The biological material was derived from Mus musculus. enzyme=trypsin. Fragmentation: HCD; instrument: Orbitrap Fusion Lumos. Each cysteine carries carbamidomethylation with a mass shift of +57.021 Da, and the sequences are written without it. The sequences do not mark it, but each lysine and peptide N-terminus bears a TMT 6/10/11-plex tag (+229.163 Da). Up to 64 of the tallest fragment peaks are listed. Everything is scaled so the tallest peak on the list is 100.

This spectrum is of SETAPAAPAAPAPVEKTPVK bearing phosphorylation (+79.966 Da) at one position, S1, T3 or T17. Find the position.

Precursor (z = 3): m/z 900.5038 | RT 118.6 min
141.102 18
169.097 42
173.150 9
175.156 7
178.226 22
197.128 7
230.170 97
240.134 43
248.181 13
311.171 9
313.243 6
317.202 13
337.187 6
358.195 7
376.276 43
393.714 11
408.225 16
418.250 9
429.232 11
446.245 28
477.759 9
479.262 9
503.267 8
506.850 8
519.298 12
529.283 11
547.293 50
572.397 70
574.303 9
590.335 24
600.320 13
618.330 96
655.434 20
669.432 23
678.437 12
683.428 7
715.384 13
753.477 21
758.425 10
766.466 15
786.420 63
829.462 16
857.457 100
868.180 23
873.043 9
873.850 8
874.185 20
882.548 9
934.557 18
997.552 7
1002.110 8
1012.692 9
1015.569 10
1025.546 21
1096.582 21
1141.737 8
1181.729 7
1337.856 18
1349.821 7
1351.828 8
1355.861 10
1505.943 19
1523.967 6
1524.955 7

T17 is the modified position, so the peptide reads SETAPAAPAAPAPVEKT(+79.97)PVK. What is seen for b4 at 618.330, b6 at 786.420 and b7 at 857.457 fits T17 and does not fit T3. The ion evidence from b4 at 618.330, b6 at 786.420 and b7 at 857.457 matches a modified T17 and not a modification on S1.

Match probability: 99%
Peak identities:
y1: 376.276
y3: 572.397
b1: 317.202
b2: 446.245
b3: 547.293
b4: 618.330
b5: 715.384
b6: 786.420
b7: 857.457
b9: 1025.546
b10: 1096.582
y4-H3PO4: 655.434
y5-H3PO4: 1012.692
y5-H3PO4++: 506.850
y6-H3PO4: 1141.737
y8-H3PO4: 1337.856
y8-H3PO4++: 669.432
y10-H3PO4: 1505.943
y10-H3PO4++: 753.477
y13-H3PO4++: 873.043
b3-H2O: 529.283
b4-H2O: 600.320
b17-H3PO4++: 1015.569
a2: 418.250
a3: 519.298
a4: 590.335
a6: 758.425
a7: 829.462
a9: 997.552
internal-AP-CO: 141.102
internal-AP: 169.097
internal-PV: 197.128
internal-APA: 240.134
internal-APAA: 311.171
internal-PAAP: 337.187
internal-PAAPA: 408.225
internal-PAAPAA: 479.262
internal-PVEK: 683.428
tag ion: 230.170